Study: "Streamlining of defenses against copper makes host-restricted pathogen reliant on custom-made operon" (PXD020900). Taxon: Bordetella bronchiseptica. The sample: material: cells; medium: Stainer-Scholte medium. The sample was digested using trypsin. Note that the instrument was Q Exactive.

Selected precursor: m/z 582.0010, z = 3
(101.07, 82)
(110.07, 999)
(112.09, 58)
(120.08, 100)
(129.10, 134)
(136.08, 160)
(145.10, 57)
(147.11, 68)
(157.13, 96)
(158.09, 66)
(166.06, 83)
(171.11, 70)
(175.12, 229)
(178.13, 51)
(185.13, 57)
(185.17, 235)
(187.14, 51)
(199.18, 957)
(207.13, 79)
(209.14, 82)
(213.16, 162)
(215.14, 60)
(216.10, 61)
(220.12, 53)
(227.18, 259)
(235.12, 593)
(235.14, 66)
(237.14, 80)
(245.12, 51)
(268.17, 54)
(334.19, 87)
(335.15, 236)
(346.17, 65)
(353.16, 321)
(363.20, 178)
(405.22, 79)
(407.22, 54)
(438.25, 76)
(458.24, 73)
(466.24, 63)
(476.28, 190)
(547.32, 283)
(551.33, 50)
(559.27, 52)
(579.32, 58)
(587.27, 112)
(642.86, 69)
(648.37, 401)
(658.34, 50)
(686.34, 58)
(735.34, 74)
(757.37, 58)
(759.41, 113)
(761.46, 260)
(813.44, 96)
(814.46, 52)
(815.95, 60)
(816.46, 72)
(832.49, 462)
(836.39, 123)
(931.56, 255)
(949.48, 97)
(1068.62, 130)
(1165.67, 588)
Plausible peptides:
- LLSQHPHVALTAITSR (prob. 99%)
Elemental formula: C77H130N24O22 | Theoretical neutral mass: 1742.9792 Da | Mass error: +1.2 ppm | Share of listed intensity explained: 80% | Bonds covered: 12 of 15 | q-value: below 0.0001 | Precursor neutral mass: 1742.981 Da | Residues whose order the peaks leave open: S3-H5, T14-S15
Annotated peaks: [(175.12, "y(1)"), (363.20, "y(3)"), (476.28, "y(4)"), (547.32, "y(5)"), (648.37, "y(6)"), (761.46, "y(7)"), (832.49, "y(8)"), (931.56, "y(9)"), (1068.62, "y(10)"), (1165.67, "y(11)"), (759.41, "y(14)²⁺"), (815.95, "y(15)²⁺"), (227.18, "b(2)"), (579.32, "b(5)"), (813.44, "b(7)"), (407.22, "b(7)²⁺"), (158.09, "y(1)-NH3"), (245.12, "y(2)-NH3"), (346.17, "y(3)-NH3"), (642.86, "y(12)-H2O²⁺"), (199.18, "a(2)"), (551.33, "a(5)"), (157.13, "internal AL-CO"), (171.11, "internal VA"), (185.13, "internal AL"), (187.14, "internal LT-CO"), (207.13, "internal HP-CO"), (209.14, "internal HV-CO"), (215.14, "internal LT"), (216.10, "internal SQ"), (235.12, "internal HP"), (237.14, "internal HV"), (334.19, "internal PHV"), (335.15, "internal SQH-H2O"), (353.16, "internal SQH"), (405.22, "internal PHVA"), (466.24, "internal LSQH"), (101.07, "imm Q"), (110.07, "imm H"), (112.09, "imm R-NH3"), (816.46, "y(15)²⁺ isotope")]